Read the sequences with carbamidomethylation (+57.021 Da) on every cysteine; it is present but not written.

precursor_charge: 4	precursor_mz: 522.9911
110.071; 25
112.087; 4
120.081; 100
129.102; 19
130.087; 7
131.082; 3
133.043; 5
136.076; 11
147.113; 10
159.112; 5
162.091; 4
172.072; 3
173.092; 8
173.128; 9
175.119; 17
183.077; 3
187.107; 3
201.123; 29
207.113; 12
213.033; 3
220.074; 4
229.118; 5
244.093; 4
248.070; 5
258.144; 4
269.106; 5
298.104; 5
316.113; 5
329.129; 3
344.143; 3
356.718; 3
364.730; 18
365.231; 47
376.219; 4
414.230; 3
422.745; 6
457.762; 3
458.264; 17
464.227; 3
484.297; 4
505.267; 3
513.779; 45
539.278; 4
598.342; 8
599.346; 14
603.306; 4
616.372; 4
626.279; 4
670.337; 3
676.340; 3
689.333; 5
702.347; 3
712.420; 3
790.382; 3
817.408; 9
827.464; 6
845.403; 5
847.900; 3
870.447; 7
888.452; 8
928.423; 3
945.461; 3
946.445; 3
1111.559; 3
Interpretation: FSCSVMHEALHNHYTQK
Confidence in the match: 98%
Modified residues: only the fixed ones
Error: +2.3 ppm
Share of listed intensity explained: 38%
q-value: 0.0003
Precursor neutral mass: 2087.935 Da
Termini: one end was not made by the enzyme
Residues whose order the peaks leave open: F1-C3, S4-M6, H7-E8, A9-L10, T15-Q16
Fragment matches:
110.071; 25 [immonium H]
112.087; 4 [?]
120.081; 100 [immonium F]
129.102; 19 [y1-H2O]
130.087; 7 [y1-NH3]
131.082; 3 [?]
133.043; 5 [immonium C(cam)]
136.076; 11 [immonium Y]
147.113; 10 [y1]
159.112; 5 [?]
162.091; 4 [?]
172.072; 3 [?]
173.092; 8 [?]
173.128; 9 [?]
175.119; 17 [?]
183.077; 3 [?]
187.107; 3 [?]
201.123; 29 [?]
207.113; 12 [a2]
213.033; 3 [?]
220.074; 4 [?]
229.118; 5 [?]
244.093; 4 [?]
248.070; 5 [?]
258.144; 4 [y2-NH3]
269.106; 5 [?]
298.104; 5 [?]
316.113; 5 [?]
329.129; 3 [?]
344.143; 3 [?]
356.718; 3 [?]
364.730; 18 [?]
365.231; 47 [?]
376.219; 4 [y3]
414.230; 3 [?]
422.745; 6 [?]
457.762; 3 [?]
458.264; 17 [?]
464.227; 3 [y7^2+]
484.297; 4 [?]
505.267; 3 [?]
513.779; 45 [?]
539.278; 4 [y4]
598.342; 8 [?]
599.346; 14 [?]
603.306; 4 [?]
616.372; 4 [?]
626.279; 4 [?]
670.337; 3 [?]
676.340; 3 [y5]
689.333; 5 [y11^2+]
702.347; 3 [?]
712.420; 3 [?]
790.382; 3 [y6]
817.408; 9 [?]
827.464; 6 [?]
845.403; 5 [?]
847.900; 3 [y14^2+]
870.447; 7 [?]
888.452; 8 [?]
928.423; 3 [?]
945.461; 3 [?]
946.445; 3 [?]
1111.559; 3 [y9]

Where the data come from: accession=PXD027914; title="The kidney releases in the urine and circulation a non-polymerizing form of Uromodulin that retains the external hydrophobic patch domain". The sample material stems from Homo sapiens. Experimental condition: material: urine; method: Orbitrap Exploris 480, FAIMS 3 compensation voltages, 180 min gradient. Enzyme: trypsin. The fragments were produced by HCD.